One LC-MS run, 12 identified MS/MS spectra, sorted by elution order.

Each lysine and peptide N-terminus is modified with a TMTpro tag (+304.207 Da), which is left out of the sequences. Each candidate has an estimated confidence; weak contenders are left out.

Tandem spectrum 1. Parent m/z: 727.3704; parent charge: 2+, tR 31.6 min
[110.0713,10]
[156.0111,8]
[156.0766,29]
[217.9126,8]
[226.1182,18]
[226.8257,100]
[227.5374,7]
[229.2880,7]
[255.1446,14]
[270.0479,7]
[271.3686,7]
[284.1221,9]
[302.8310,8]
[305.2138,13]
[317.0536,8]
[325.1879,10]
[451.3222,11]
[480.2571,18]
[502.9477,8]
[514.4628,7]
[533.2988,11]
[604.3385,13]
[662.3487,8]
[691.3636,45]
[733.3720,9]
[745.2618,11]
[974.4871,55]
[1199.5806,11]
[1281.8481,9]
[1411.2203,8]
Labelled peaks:
156.0766	y1
255.1446	y2
480.2571	y4
533.2988	b2
604.3385	b3
691.3636	b4
974.4871	b7
1199.5806	b9
226.1182	int(PQ)
284.1221	int(PAD)
325.1879	int(PQV)
110.0713	imm(H)
305.2138	whole tag
Candidates, best first:
* NNASPADPQVH (confidence 99%)
Matched intensity: 52%
Residues whose order the peaks leave open: N1-N2, P5-D7, P8-Q9

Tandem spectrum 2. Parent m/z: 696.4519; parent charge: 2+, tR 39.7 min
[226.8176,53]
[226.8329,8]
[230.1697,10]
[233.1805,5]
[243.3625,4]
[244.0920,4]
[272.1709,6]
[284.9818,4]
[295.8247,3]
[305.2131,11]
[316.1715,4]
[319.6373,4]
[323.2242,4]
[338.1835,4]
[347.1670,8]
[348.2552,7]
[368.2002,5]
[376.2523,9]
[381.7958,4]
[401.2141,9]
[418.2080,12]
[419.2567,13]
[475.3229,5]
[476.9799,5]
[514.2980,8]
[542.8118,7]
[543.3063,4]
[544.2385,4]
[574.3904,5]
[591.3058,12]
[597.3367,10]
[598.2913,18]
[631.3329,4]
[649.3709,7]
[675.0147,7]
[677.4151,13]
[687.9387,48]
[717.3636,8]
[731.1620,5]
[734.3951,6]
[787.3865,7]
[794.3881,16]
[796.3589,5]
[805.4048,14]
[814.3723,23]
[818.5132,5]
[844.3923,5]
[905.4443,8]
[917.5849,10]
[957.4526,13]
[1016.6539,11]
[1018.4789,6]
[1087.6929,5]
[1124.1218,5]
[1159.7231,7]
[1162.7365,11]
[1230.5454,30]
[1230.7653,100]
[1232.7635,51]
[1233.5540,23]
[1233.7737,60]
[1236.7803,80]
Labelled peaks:
272.1709	y2
818.5132	y4
917.5849	y5
1016.6539	y6
376.2523	b1
475.3229	b2
574.3904	b3
348.2552	a1
687.9387	p-17(2+)
305.2131	whole tag
Candidates, best first:
* AVVNKPR (confidence 90%)
Matched intensity: 14%
Residues whose order the peaks leave open: N4-K5, P6-R7

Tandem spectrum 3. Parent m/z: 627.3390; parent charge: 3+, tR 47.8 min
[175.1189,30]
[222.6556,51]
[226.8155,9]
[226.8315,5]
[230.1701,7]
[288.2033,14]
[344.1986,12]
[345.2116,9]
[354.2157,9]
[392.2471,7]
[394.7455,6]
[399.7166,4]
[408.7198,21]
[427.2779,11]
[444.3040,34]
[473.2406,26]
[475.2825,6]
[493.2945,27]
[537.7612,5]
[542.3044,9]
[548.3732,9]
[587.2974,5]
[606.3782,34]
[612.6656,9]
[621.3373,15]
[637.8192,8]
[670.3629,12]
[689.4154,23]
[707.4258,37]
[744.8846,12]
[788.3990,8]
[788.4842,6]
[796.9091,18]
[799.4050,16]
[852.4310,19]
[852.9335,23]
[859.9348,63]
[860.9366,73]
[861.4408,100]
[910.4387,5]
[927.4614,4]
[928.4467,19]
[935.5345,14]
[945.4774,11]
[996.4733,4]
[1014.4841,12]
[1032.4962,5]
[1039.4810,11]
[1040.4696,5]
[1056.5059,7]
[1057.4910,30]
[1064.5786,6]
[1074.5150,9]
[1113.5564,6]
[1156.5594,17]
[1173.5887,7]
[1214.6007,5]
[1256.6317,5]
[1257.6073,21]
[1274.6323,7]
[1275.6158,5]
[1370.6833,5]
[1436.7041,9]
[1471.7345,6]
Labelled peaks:
175.1189	y1
288.2033	y2
444.3040	y3
222.6556	y3(2+)
344.1986	y5(2+)
408.7198	y6(2+)
945.4774	y7
473.2406	y7(2+)
1074.5150	y8
537.7612	y8(2+)
1173.5887	y9
587.2974	y9(2+)
1274.6323	y10
637.8192	y10(2+)
744.8846	y12(2+)
392.2471	b1
493.2945	b2
606.3782	b3
707.4258	b4
935.5345	b6
1064.5786	b7
1436.7041	b10
796.9091	b11(2+)
427.2779	y3-17
542.3044	y4-17
670.3629	y5-17
799.4050	y6-17
399.7166	y6-18(2+)
927.4614	y7-18
928.4467	y7-17
1056.5059	y8-18
1057.4910	y8-17
1156.5594	y9-17
1256.6317	y10-18
1257.6073	y10-17
1370.6833	y11-17
1471.7345	y12-17
475.2825	b2-18
689.4154	b4-18
788.4842	b5-18
788.3990	b11-17(2+)
621.3373	p-18(3+)
Candidates, best first:
* STLTVEEEQDRLR (confidence 99%)
Matched intensity: 61%
Residues whose order the peaks leave open: Q9-D10

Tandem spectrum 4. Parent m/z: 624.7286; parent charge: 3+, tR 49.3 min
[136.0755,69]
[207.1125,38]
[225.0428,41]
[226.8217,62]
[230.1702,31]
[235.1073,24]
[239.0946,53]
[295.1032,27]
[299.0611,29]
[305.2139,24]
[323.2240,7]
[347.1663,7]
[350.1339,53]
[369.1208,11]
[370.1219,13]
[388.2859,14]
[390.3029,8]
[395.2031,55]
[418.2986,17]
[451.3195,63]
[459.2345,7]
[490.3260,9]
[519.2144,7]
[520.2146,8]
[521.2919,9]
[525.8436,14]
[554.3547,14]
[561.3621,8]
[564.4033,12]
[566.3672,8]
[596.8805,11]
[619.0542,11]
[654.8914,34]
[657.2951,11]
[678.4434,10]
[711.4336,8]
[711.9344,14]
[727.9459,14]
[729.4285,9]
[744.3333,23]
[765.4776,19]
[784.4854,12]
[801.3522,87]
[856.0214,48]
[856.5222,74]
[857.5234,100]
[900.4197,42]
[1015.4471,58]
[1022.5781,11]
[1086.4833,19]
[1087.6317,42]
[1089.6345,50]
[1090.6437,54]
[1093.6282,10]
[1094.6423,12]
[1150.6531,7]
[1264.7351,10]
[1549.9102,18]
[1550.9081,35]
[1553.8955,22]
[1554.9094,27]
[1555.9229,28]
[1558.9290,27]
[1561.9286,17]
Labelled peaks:
451.3195	y1
564.4033	y2
678.4434	y3
765.4776	y4
1022.5781	y6
727.9459	y7(2+)
418.2986	b1
490.3260	b3(2+)
554.3547	b4(2+)
654.8914	b6(2+)
711.4336	b7(2+)
390.3029	a1
619.0542	p-17(3+)
305.2139	whole tag
711.9344	b7(2+) M+1
Candidates, best first:
* LKEQSNIK (confidence 90%)
Matched intensity: 16%
Residues whose order the peaks leave open: none

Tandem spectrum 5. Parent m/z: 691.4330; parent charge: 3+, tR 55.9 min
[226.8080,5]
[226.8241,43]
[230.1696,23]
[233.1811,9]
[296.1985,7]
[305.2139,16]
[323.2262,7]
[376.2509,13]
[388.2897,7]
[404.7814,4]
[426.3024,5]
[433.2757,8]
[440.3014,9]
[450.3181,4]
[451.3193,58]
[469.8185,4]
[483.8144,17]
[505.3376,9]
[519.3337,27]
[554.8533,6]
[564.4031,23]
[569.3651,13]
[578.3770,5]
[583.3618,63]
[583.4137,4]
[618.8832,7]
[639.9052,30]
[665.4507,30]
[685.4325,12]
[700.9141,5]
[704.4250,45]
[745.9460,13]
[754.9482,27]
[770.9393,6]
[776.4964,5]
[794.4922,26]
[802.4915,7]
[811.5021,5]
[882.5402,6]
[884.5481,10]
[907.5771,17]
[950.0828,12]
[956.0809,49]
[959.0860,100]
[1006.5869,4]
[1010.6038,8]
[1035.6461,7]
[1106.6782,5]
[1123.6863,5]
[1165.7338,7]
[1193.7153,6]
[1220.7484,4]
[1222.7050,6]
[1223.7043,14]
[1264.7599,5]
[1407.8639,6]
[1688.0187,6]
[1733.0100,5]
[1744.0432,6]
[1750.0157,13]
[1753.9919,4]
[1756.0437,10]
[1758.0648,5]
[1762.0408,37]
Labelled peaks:
451.3193	y1
564.4031	y2
665.4507	y3
794.4922	y4
907.5771	y5
1035.6461	y6
1106.6782	y7
1193.7153	y8
1264.7599	y9
376.2509	b1
404.7814	b2(2+)
440.3014	b3(2+)
483.8144	b4(2+)
519.3337	b5(2+)
1165.7338	b6
583.3618	b6(2+)
639.9052	b7(2+)
1407.8639	b8
704.4250	b8(2+)
754.9482	b9(2+)
811.5021	b10(2+)
745.9460	b9-18(2+)
802.4915	b10-18(2+)
685.4325	p-18(3+)
305.2139	whole tag
Candidates, best first:
* AKASAQLETIK (confidence 99%)
Matched intensity: 49%
Residues whose order the peaks leave open: none

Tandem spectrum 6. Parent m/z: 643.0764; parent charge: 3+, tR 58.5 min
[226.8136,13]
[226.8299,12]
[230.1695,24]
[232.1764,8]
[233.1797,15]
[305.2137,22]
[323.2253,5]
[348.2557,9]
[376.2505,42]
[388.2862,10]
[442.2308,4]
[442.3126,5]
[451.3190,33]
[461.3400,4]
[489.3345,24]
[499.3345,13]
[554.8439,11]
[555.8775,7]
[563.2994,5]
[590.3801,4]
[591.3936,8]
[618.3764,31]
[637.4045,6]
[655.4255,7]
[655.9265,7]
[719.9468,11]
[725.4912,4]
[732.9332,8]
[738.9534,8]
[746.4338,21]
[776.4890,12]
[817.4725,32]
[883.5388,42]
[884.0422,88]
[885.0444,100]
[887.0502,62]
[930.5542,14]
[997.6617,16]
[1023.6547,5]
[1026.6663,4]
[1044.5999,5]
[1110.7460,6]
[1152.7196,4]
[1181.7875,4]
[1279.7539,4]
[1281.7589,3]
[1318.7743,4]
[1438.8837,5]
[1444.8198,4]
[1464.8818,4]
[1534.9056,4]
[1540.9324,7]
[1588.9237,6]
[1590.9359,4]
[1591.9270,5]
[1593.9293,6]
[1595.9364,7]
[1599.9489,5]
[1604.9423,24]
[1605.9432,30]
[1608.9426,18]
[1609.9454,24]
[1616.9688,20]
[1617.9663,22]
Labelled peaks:
451.3190	y1
442.3126	y2(2+)
997.6617	y3
499.3345	y3(2+)
1110.7460	y4
555.8775	y4(2+)
1181.7875	y5
591.3936	y5(2+)
655.4255	y6(2+)
1438.8837	y7
719.9468	y7(2+)
776.4890	y8(2+)
376.2505	b1
489.3345	b2
618.3764	b3
746.4338	b4
817.4725	b5
930.5542	b6
1044.5999	b7
738.9534	b8(2+)
348.2557	a1
461.3400	a2
590.3801	a3
637.4045	p-17(3+)
442.2308	int(IEQA)
305.2137	whole tag
655.9265	y6(2+) M+1
Candidates, best first:
* AIEQAINKK (confidence 99%)
Matched intensity: 37%
Residues whose order the peaks leave open: none

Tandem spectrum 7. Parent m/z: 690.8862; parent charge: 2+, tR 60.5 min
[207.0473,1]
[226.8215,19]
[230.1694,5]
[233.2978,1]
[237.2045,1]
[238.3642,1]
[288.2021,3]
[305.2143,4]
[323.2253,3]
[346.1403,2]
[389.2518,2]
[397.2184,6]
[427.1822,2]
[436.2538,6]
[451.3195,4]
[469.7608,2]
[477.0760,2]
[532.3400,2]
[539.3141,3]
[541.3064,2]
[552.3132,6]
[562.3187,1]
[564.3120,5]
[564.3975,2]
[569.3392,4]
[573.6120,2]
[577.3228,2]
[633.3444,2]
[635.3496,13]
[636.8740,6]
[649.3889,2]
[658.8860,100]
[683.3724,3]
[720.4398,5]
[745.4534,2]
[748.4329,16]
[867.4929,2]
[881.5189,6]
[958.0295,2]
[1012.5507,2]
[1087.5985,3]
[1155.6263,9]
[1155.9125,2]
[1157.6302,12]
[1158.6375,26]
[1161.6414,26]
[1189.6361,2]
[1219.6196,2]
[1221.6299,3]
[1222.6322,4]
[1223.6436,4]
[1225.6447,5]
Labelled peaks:
288.2021	y2
389.2518	y3
436.2538	b1
564.3120	b2
635.3496	b3
748.4329	b4
569.3392	y5-64
881.5189	y8-64
1189.6361	b8-17
720.4398	a4
658.8860	p-64(2+)
305.2143	whole tag
Candidates, best first:
* MQAIPM(ox)TLR (confidence 90%)
Matched intensity: 47%
Residues whose order the peaks leave open: P5-M6, L8-R9

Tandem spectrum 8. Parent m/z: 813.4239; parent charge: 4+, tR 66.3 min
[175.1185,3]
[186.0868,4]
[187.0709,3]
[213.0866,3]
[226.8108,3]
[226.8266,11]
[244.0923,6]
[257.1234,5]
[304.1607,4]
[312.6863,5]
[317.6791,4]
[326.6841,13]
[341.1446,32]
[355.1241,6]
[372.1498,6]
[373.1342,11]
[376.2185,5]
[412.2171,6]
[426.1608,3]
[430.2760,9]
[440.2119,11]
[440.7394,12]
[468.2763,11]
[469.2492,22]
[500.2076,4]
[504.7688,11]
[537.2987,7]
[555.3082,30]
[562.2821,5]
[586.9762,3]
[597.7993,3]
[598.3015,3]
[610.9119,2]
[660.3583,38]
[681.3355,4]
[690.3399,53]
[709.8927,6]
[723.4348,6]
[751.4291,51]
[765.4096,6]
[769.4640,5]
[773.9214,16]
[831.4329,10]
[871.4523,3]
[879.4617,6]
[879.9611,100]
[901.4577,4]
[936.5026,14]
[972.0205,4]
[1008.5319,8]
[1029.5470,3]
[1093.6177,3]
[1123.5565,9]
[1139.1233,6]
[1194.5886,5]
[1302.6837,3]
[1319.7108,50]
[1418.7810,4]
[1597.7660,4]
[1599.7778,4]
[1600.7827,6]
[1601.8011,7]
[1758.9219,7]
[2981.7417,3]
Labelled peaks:
175.1185	y1
304.1607	y2
1093.6177	y6
1319.7108	y8
660.3583	y8(2+)
1418.7810	y9
709.8927	y9(2+)
773.9214	y10(2+)
831.4329	y11(2+)
1758.9219	y12
879.9611	y12(2+)
586.9762	y12(3+)
936.5026	y13(2+)
972.0205	y14(2+)
468.2763	b1
555.3082	b2
751.4291	b4
1008.5319	b7
1123.5565	b8
1194.5886	b9
1302.6837	y8-17
765.4096	y10-17(2+)
871.4523	y12-17(2+)
537.2987	b2-18
723.4348	a4
186.0868	int(AN)
187.0709	int(EG)
213.0866	int(PD)
244.0923	int(DQ)
257.1234	int(ANA)
341.1446	int(PDQ)
372.1498	int(ADAN)
373.1342	int(EGAD)
440.2119	int(PDQV)
Candidates, best first:
* YSPVEGADANALPDQVPEEVKEER (confidence 99%)
Matched intensity: 68%
Residues whose order the peaks leave open: P3-V4, E5-A7, P17-E18, E19-E22

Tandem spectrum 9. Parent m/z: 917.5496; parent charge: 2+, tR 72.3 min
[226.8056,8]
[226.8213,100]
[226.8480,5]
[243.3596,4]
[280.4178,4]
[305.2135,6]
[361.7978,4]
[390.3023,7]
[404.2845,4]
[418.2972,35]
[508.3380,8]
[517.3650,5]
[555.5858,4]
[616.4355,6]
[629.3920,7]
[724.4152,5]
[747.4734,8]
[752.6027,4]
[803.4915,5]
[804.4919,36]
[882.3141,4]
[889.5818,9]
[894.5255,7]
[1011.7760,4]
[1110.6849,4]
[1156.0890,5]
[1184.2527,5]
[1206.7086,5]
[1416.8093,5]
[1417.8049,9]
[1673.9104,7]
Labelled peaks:
508.3380	y2
724.4152	y4
894.5255	y6
1416.8093	y11
418.2972	b1
629.3920	b3
1110.6849	b8
390.3023	a1
305.2135	whole tag
Candidates, best first:
* LPNPTLAVTDGK (confidence 90%)
Matched intensity: 26%
Residues whose order the peaks leave open: P2-N3, P4-L6, A7-V8, T9-D10, G11-K12

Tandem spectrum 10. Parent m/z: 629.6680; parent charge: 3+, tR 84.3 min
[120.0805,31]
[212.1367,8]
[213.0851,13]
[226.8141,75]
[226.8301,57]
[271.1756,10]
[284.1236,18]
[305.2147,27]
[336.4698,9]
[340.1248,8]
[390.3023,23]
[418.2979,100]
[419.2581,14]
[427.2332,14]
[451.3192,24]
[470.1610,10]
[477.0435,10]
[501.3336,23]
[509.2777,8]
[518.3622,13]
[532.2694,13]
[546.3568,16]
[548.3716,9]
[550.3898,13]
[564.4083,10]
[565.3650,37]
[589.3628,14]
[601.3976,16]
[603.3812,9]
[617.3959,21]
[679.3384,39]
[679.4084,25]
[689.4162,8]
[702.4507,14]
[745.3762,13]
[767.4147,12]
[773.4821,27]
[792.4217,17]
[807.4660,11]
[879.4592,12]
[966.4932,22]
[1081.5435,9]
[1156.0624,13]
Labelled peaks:
532.2694	y4
679.3384	y5
792.4217	y6
879.4592	y7
966.4932	y8
418.2979	b1
565.3650	b2
679.4084	b3
807.4660	b4
271.1756	y2-17
390.3023	a1
120.0805	imm(F)
305.2147	whole tag
Candidates, best first:
* LFNQNSSLFDEIR (confidence 99%)
Matched intensity: 42%
Residues whose order the peaks leave open: D10-R13

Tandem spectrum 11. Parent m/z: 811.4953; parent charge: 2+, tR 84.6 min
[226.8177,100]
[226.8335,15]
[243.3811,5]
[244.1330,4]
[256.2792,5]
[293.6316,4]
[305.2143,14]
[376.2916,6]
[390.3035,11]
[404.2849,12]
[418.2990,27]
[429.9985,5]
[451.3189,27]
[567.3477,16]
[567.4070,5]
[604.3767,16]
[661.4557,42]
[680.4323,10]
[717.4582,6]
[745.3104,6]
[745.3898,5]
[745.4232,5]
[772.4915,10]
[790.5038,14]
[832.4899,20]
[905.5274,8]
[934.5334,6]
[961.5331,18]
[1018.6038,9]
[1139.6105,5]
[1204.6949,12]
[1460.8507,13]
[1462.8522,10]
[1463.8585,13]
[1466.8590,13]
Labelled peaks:
451.3189	y1
661.4557	y3
790.5038	y4
905.5274	y5
1018.6038	y6
1204.6949	y7
418.2990	b1
604.3767	b2
717.4582	b3
832.4899	b4
961.5331	b5
772.4915	y4-18
390.3035	a1
305.2143	whole tag
Candidates, best first:
* LWLDEPLK (confidence 99%)
Matched intensity: 47%
Residues whose order the peaks leave open: P6-L7

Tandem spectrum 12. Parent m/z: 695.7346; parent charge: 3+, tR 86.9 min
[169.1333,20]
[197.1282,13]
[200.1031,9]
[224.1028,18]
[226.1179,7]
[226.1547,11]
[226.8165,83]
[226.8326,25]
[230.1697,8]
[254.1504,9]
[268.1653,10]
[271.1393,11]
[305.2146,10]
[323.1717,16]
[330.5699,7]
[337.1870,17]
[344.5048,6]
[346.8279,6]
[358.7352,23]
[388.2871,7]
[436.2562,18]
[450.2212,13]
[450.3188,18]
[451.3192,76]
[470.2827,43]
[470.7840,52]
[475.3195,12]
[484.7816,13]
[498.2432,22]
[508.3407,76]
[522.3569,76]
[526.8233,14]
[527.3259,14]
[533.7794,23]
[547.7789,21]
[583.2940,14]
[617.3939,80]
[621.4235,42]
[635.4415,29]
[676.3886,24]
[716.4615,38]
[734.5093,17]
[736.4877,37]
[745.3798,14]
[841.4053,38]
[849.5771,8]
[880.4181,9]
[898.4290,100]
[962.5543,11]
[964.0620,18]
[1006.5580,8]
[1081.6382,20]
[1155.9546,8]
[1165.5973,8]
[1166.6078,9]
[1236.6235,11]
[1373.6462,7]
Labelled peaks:
451.3192	y1
522.3569	y2
635.4415	y3
736.4877	y4
849.5771	y5
841.4053	b4
898.4290	b5
1165.5973	b8
1236.6235	b9
880.4181	b5-18
254.1504	int(GPV)
268.1653	int(PVA)
305.2146	whole tag
1166.6078	b8 M+1
Candidates, best first:
* EEMFGPVAAITIAK (confidence 99%)
Matched intensity: 32%
Residues whose order the peaks leave open: E1-F4, P6-A8

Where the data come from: Protease: trypsin. Acquired on Orbitrap Fusion Lumos.